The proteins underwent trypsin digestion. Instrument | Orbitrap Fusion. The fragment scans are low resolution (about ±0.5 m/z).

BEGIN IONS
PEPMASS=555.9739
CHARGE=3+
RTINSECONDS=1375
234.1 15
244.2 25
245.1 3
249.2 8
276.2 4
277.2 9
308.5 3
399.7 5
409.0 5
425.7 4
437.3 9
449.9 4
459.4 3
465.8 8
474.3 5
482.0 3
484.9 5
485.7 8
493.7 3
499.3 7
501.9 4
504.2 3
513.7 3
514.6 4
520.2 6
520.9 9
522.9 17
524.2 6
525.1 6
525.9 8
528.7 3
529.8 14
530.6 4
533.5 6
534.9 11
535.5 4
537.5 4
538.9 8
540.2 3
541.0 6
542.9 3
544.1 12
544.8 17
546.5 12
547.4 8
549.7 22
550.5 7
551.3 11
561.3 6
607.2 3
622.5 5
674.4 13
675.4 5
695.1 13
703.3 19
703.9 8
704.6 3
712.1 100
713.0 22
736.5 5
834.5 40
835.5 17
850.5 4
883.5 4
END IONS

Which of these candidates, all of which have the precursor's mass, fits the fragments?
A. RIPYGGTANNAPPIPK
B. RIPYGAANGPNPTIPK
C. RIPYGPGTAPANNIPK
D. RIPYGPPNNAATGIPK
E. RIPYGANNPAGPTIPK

Option: A; peptide: RIPYGGTANNAPPIPK. Matched b and y ions: 14 for A, 5 for B, 5 for C, 5 for D and 4 for E.

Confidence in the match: 0.99
Labelled peaks:
* 244.2 = y2
* 437.3 = y4-NH3
* 465.8 = b9²⁺
* 522.9 = b10²⁺
* 551.3 = y5
* 622.5 = y6
* 712.1 = b14²⁺
* 736.5 = y7
* 850.5 = y8